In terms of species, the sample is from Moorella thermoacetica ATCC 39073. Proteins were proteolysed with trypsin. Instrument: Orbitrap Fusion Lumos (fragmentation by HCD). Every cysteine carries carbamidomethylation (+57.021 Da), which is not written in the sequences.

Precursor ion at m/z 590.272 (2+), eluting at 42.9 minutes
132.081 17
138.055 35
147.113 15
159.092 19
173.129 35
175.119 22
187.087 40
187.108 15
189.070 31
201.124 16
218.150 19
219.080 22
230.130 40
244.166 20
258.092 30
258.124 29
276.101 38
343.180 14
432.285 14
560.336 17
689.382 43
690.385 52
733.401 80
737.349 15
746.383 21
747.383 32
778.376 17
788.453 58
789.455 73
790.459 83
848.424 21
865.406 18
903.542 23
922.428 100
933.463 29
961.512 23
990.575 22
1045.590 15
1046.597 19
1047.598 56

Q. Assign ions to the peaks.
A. y1 (147.113), imm(W) (159.092), a2 (230.130), y2 (244.166), b2 (258.124), y7 (778.376), y8 (865.406), y9 (922.428)

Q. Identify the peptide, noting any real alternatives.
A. {"AWGSGSENFPK": "90%"}
Probable co-eluting peptide: MGSIVEQTIAK (2+, m/z 588.82): b2 (189.070), y2 (218.150), b3 (276.101), y4 (432.285), y6 (689.382), y7 (788.453), y10 (1045.590)